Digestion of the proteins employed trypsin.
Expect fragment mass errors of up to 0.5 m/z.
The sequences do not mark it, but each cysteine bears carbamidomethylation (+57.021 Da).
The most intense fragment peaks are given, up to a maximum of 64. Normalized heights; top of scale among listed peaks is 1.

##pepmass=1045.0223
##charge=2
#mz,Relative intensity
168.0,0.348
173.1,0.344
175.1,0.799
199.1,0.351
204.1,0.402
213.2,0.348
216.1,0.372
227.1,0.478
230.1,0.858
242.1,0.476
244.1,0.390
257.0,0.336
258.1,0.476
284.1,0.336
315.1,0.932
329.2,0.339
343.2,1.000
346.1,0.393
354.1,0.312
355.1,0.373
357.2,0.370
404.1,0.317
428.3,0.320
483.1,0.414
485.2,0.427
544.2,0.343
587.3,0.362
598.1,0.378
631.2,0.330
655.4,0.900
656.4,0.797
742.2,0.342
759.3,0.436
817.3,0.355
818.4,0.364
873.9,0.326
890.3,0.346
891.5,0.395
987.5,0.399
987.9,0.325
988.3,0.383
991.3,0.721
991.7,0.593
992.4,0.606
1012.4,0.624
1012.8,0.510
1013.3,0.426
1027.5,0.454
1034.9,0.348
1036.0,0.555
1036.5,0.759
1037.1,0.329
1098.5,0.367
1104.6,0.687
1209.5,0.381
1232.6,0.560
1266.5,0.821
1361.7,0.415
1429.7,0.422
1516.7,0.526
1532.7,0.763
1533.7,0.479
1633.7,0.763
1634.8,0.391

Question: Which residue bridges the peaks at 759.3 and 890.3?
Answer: gap=131.0; residue=methionine (M); residue mass=131.0

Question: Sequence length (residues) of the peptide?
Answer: Number of residues: 19.

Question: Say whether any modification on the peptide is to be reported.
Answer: No, nothing to report.

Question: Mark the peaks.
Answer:
y3 +NDR	404.1
y5 +NL	631.2
y6 +Q	759.3
y7 +M	890.3
y8 +T	991.3
y9 +L	1104.6
y10 +K	1232.6
y11 +E	1361.7
y13 +GN	1532.7
b11	1098.5
b3-H2O	242.1
b4-H2O	355.1
y1 or a2	175.1
precursor-H2O^2+	1036.0
y13 iso1	1533.7

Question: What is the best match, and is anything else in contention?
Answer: SDGLLAGNEKLTMQNLNDR [very high, 99%]